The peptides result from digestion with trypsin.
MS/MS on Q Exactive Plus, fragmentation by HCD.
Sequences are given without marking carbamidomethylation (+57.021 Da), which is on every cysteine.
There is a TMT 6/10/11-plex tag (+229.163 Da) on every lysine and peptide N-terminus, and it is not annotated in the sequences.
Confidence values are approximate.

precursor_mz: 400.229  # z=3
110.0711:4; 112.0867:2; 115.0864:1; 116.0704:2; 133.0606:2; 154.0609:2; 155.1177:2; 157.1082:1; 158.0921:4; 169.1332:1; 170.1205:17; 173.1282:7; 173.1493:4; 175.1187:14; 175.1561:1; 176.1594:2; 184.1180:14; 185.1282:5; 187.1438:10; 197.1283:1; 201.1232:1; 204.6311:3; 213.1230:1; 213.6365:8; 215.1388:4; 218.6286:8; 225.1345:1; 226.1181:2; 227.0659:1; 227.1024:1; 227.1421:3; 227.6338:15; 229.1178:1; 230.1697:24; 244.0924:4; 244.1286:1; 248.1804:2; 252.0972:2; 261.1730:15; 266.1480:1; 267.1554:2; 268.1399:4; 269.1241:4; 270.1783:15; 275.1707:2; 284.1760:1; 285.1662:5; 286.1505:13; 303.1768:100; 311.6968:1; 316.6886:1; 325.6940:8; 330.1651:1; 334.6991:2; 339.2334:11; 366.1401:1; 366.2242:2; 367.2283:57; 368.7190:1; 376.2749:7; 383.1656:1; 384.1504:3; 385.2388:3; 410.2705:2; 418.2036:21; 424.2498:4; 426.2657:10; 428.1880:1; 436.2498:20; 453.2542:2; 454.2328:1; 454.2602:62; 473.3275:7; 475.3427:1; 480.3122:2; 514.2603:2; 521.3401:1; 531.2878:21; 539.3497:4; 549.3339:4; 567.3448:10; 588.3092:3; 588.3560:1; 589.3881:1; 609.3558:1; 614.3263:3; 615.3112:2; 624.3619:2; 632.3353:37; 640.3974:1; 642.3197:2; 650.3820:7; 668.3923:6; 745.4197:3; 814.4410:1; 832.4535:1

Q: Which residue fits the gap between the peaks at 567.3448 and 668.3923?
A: The residue matching the gap of 101.0475 is threonine (T), residue mass 101.0477.

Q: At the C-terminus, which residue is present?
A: Arginine (R)

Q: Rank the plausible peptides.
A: HSLTLDQR 99%

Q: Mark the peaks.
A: 110.0711 = imm. H; 112.0867 = imm. R-NH3; 157.1082 = y1-H2O+; 158.0921 = y1-NH3+; 173.1282 = int SL-CO; 175.1187 = y1+; 184.1180 = b1++; 187.1438 = int LT-CO; 197.1283 = int LT-H2O; 201.1232 = int SL; 215.1388 = int LT; 218.6286 = b2-H2O++; 227.6338 = b2++; 229.1178 = int LD; 230.1697 = intact tag; 244.0924 = int DQ; 266.1480 = y4++; 275.1707 = b3-H2O++; 284.1760 = b3++; 285.1662 = y2-H2O+; 286.1505 = y2-NH3+; 303.1768 = y2+; 325.6940 = b4-H2O++; 330.1651 = int TLD; 334.6991 = b4++; 339.2334 = a1+; 367.2283 = b1+; 418.2036 = y3+; 426.2657 = a2+; 436.2498 = b2-H2O+; 454.2602 = b2+; 514.2603 = y4-NH3+; 531.2878 = y4+; 539.3497 = a3+; 549.3339 = b3-H2O+; 567.3448 = b3+; 614.3263 = y5-H2O+; 615.3112 = y5-NH3+; 632.3353 = y5+; 640.3974 = a4+; 650.3820 = b4-H2O+; 668.3923 = b4+; 745.4197 = y6+; 814.4410 = y7-H2O+; 832.4535 = y7+

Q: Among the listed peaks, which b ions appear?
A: b1, b2, b3 and b4.